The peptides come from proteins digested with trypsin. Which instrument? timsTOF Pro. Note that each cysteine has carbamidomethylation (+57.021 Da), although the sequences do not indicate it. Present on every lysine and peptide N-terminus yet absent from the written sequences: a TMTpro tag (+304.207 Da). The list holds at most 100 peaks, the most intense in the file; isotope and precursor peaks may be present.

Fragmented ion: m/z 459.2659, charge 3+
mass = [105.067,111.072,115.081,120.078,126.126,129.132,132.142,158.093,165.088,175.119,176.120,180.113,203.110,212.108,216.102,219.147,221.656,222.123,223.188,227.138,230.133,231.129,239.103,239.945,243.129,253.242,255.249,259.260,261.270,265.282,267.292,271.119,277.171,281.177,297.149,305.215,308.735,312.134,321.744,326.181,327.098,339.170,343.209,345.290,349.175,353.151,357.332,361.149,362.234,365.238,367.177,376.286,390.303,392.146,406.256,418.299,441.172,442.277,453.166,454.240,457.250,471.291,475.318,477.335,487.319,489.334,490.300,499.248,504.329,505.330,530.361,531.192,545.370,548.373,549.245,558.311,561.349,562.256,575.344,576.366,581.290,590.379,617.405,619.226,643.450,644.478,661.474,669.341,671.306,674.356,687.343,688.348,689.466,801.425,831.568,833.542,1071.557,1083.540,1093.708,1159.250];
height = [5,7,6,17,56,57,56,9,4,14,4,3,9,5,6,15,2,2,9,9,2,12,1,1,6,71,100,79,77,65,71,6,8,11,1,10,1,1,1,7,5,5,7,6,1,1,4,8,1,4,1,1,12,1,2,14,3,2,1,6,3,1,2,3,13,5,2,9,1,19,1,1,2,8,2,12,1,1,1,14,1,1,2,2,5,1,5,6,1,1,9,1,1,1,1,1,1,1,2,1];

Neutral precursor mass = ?
1374.776 Da, i.e. (m/z − 1.00728) × 3.

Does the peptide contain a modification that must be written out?
No, none to report.

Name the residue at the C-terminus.
Arginine, R.

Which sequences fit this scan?
ISALESQPAR
Chance of being right: 99%

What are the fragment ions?
126.13  reporter
129.13  reporter
132.14  reporter
158.09  y1-NH3
175.12  y1
176.12  y1 iso1
305.22  intact tag
326.18  y3-NH3
343.21  y3
390.30  a1
418.30  b1
454.24  y4-NH3
477.34  a2
487.32  b2-H2O
505.33  b2
548.37  a3
576.37  b3
687.34  y6
688.35  y6 iso1

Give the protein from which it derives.
Protein PRRC2C isoform X2 (Prrc2c, A0A9J7JSD1), residues 899 to 908 (other genes whose proteins hold it: 1).

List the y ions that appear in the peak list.
y1, y3 and y6.